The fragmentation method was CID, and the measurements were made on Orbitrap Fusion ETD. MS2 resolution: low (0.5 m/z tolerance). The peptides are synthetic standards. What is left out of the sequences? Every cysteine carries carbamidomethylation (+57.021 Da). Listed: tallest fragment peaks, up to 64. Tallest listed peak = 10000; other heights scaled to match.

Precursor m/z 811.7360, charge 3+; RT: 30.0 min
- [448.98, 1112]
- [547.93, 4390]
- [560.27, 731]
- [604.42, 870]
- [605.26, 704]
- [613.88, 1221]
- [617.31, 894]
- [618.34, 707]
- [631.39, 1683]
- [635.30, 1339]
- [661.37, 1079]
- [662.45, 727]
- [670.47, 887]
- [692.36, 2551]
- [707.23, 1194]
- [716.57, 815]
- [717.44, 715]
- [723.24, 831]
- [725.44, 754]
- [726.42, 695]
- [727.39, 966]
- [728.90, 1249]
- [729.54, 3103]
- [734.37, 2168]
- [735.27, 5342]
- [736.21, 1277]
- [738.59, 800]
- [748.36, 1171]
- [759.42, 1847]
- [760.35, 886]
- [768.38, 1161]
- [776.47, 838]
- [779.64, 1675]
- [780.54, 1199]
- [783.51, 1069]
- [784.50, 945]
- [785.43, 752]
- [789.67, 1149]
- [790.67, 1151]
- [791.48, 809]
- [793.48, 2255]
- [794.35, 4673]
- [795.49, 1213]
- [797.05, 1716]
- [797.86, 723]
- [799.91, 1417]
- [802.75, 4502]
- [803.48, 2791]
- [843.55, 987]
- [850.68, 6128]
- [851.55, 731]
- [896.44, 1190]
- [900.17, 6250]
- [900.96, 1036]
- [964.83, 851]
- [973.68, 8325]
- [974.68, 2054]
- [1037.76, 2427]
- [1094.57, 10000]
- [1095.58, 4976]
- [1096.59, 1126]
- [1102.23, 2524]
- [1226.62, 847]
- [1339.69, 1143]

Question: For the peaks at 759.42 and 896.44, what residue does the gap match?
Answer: Difference 137.02, in line with histidine (H) (residue mass 137.06).

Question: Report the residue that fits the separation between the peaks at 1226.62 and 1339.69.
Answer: Here the gap is 113.07, a match for leucine or isoleucine (L/I) with its residue mass of 113.08.

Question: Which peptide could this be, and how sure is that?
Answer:
- TEEKFVSYQNIPTHQAQAWR | 99%

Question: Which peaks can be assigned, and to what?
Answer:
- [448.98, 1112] y7^2
- [547.93, 4390] y9^2
- [560.27, 731] y4
- [604.42, 870] y10^2
- [605.26, 704] ?
- [613.88, 1221] b10^2
- [617.31, 894] b5-H2O
- [618.34, 707] ?
- [631.39, 1683] y5
- [635.30, 1339] b5
- [661.37, 1079] y11^2 or b11-H2O^2
- [662.45, 727] ?
- [670.47, 887] b11^2
- [692.36, 2551] ?
- [707.23, 1194] ?
- [716.57, 815] ?
- [717.44, 715] ?
- [723.24, 831] ?
- [725.44, 754] y12^2
- [726.42, 695] ?
- [727.39, 966] ?
- [728.90, 1249] ?
- [729.54, 3103] ?
- [734.37, 2168] b6
- [735.27, 5342] y18^3
- [736.21, 1277] ?
- [738.59, 800] ?
- [748.36, 1171] ?
- [759.42, 1847] y6
- [760.35, 886] y6 13C
- [768.38, 1161] ?
- [776.47, 838] ?
- [779.64, 1675] ?
- [780.54, 1199] ?
- [783.51, 1069] ?
- [784.50, 945] ?
- [785.43, 752] ?
- [789.67, 1149] ?
- [790.67, 1151] ?
- [791.48, 809] ?
- [793.48, 2255] ?
- [794.35, 4673] ?
- [795.49, 1213] ?
- [797.05, 1716] ?
- [797.86, 723] ?
- [799.91, 1417] ?
- [802.75, 4502] ?
- [803.48, 2791] b7-H2O
- [843.55, 987] ?
- [850.68, 6128] y14^2
- [851.55, 731] ?
- [896.44, 1190] y7
- [900.17, 6250] y15^2
- [900.96, 1036] ?
- [964.83, 851] ?
- [973.68, 8325] y16^2
- [974.68, 2054] ?
- [1037.76, 2427] y17^2
- [1094.57, 10000] y9
- [1095.58, 4976] y9 13C
- [1096.59, 1126] ?
- [1102.23, 2524] y18^2
- [1226.62, 847] b10
- [1339.69, 1143] b11

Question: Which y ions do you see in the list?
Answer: y4, y5, y6, y7, y9, y10, y12, y14, y15, y16, y17 and y18.

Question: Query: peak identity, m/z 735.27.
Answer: The peak at m/z 735.27 is y18^3: the last 18 residues (EKFVSYQNIPTHQAQAWR), charge 3+.